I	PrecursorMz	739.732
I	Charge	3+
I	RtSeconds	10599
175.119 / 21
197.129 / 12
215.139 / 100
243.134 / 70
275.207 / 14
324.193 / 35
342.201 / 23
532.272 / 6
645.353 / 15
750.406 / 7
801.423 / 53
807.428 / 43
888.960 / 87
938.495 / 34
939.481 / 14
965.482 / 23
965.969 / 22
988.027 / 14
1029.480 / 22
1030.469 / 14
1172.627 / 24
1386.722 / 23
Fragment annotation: y2 275.207, y10 1172.627, y12 1386.722, y13++ 750.406, y14++ 807.428, y15++ 888.960, y16++ 938.495, y17++ 988.027, b2 243.134, b3 342.201, b3-H2O 324.193, a2 215.139
First choice: ELVVYNLDVEQVQQAVDKK - 0.90
Mods: none
Calculated mass: 2216.1689 Da
Intensity explained: 70%
Backbone bonds with an ion: 8 of 18
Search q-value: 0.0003

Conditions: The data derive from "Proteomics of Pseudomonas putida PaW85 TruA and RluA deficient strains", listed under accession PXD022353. The material is from Pseudomonas putida KT2440. Sample details: strain: PaW85 (KT2440 isogenic); material: whole cells; genotype: truA deletion; medium: M9 glucose + casamino acids; time: mid-log phase. Enzymatic digestion was performed using trypsin. MS/MS acquired on LTQ Orbitrap XL.